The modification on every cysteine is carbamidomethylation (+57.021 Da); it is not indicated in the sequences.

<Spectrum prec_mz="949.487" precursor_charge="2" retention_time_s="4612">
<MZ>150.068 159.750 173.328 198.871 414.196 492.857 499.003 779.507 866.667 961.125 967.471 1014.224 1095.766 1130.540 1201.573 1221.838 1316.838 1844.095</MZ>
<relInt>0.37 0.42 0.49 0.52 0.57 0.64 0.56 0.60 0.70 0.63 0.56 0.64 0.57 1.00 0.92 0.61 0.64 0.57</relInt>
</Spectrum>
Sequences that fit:
1) DVGAAVLAAYVYSLDNTR	0.60
Measured neutral mass: 1896.959 Da
Annotated peaks:
m/z 1130.540: y9
m/z 1201.573: y10
m/z 414.196: b5
m/z 967.471: y8

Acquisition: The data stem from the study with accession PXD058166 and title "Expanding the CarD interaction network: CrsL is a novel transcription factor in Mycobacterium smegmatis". Origin (species): Mycolicibacterium smegmatis. The sample: material: cells; genotype: wild type (untagged); time: stationary phase (24 h); medium: Middlebrook 7H9 with 0.2% glycerol and 0.05% Tween 80; extract: anti-FLAG immunoprecipitation eluate. Protein cleavage by trypsin. The fragmentation method was HCD, and the measurements were made on Orbitrap Fusion Lumos.